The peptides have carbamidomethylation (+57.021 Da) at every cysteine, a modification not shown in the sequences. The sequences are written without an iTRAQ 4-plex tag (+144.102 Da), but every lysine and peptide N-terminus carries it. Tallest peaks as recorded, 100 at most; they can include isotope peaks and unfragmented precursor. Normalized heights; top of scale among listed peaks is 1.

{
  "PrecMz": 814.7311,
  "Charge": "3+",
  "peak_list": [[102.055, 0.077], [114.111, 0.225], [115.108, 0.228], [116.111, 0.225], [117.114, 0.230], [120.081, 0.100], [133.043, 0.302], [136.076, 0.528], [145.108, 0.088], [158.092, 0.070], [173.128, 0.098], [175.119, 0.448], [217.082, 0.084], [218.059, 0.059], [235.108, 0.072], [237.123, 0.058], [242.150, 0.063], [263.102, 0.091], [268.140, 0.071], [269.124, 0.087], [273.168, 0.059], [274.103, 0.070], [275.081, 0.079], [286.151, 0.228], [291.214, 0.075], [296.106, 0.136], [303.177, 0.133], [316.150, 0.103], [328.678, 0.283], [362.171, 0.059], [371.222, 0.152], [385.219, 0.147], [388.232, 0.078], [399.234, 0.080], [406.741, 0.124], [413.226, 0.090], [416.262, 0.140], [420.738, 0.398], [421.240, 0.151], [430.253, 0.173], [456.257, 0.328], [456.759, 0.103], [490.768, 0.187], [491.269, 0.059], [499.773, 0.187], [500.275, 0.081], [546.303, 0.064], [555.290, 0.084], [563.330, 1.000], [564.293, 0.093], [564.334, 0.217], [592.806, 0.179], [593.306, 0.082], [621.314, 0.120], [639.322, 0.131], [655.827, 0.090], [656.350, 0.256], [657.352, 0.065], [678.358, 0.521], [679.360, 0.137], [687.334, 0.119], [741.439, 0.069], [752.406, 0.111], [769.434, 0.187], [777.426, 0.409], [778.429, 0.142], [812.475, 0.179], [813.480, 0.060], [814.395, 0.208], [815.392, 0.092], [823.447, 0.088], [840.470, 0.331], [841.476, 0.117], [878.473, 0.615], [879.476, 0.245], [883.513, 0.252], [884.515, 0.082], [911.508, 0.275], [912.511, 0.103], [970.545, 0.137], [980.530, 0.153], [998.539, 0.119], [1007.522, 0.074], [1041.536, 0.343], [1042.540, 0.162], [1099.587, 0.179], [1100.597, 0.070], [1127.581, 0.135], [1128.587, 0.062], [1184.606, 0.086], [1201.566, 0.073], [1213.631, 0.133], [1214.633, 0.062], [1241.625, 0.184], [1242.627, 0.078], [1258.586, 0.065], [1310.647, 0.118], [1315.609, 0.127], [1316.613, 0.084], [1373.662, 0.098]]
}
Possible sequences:
- ERPELAASEGGCYTVDFLQR	99%
Modified residues: only the fixed ones; Chemical formula: C102[13C]3H164N29[15N]O35S; Matched intensity: 89%; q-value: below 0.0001; Neutral mass: 2441.171 Da
Assigned peaks: 563.330: y_4, 878.473: y_7, 136.076: Imm-Y, 678.358: y_5, 175.119: y_1, 777.426: y_6, 420.738: b_6²⁺, 1041.536: y_8, 840.470: b_6, 456.257: b_7²⁺, 133.043: Imm-C(cam), 328.678: b_4²⁺, 911.508: b_7, 656.350: b_4, 883.513: a_7, 879.476: y_7 13C, 117.114: reporter ion, 286.151: y_2-NH3, 115.108: reporter ion, 116.111: reporter ion, 114.111: reporter ion, 564.334: y_4 13C, 490.768: b_8-H2O²⁺, 769.434: b_5, 499.773: b_8²⁺, 1241.625: b_11, 592.806: b_10²⁺, 812.475: a_6, 1099.587: a_9, 430.253: b_2, 1042.540: y_8 13C, 980.530: b_8-H2O, 421.240: b_6²⁺ 13C, 385.219: b_5²⁺, 778.429: y_6 13C, 416.262: y_3, 679.360: y_5 13C, 970.545: a_8, 1127.581: b_9, 1213.631: a_11, 303.177: y_2, 639.322: b_4-NH3, 1315.609: y_11, 621.314: b_11²⁺, 998.539: b_8, 841.476: b_6 13C, 752.406: b_5-NH3, 316.150: internal-TVD, 456.759: b_7²⁺ 13C, 912.511: b_7 13C, 120.081: Imm-F, 564.293: b_9²⁺, 263.102: internal-DF, 413.226: b_2-NH3, 823.447: b_6-NH3, 145.108: whole tag, 1184.606: b_10, 1316.613: y_11 13C, 217.082: internal-SE, 555.290: b_9-H2O²⁺, 593.306: b_10²⁺ 13C, 884.515: a_7 13C, 500.275: b_8²⁺ 13C, 399.234: y_3-NH3, 275.081: internal-GGC, 1242.627: b_11 13C, 102.055: Imm-E, 1201.566: y_9, 235.108: internal-DF-CO, 1100.597: a_9 13C, 274.103: internal-SEG, 158.092: y_1-NH3, 741.439: a_5, 657.352: b_4 13C, 1258.586: y_10, 546.303: y_4-NH3, 242.150: internal-LQ, 1128.587: b_9 13C, 1214.633: a_11 13C, 813.480: a_6 13C, 362.171: internal-VDF, 218.059: internal-GC, 491.269: b_8-H2O²⁺ 13C

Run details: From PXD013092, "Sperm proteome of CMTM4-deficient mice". Taxonomy: Mus musculus. Recorded for this sample: material: sperm; itraq mix: Cmtm4 knockout and wild type. The digestion used trypsin. Analysis was carried out on Q Exactive.